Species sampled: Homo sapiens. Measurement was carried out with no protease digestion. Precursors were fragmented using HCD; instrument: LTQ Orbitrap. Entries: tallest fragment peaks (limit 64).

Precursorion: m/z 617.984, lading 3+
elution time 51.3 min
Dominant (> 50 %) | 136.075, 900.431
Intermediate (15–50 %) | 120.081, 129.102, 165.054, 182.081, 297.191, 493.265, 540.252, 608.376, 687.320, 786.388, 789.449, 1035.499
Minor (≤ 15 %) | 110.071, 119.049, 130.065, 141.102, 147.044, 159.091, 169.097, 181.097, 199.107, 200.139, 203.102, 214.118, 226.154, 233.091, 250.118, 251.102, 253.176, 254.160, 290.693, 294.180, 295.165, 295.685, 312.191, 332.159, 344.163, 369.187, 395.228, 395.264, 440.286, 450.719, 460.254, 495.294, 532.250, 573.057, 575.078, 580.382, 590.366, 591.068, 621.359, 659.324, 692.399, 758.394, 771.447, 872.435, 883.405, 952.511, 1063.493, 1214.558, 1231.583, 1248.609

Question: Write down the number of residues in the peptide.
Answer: A total of 16 residues.

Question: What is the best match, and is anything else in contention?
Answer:
1. RPDNGFVNYPAKPTLY [99%]

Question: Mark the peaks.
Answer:
120.08: immonium F
136.08: immonium Y
141.10: internal PA-CO
169.10: internal PA
181.10: internal PT-H2O
182.08: y1
199.11: internal PT
200.14: internal AK
214.12: internal VN
226.15: internal KP
254.16: b2
294.18: internal PTL-H2O
295.17: y2
297.19: internal PAK
312.19: internal PTL
332.16: internal YPA
344.16: b6 2+
369.19: b3
395.23: y7 2+
440.29: internal KPTL
450.72: b8 2+
460.25: internal YPAK
493.27: y4
495.29: internal PAKPT
532.25: b9 2+
540.25: b5
608.38: internal PAKPTL
621.36: y5
659.32: a6
687.32: b6
692.40: y6
758.39: a7
786.39: b7
789.45: y7
872.44: a8
883.41: b8-NH3
900.43: b8
952.51: y8
1035.50: a9
1063.49: b9
1214.56: b11-NH3
1231.58: b11

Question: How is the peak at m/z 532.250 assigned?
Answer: For m/z 532.250, the assignment is b9 2+: the first 9 residues (RPDNGFVNY), charge 2+.

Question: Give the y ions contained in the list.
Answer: y1, y2, y4, y5, y6, y7 and y8.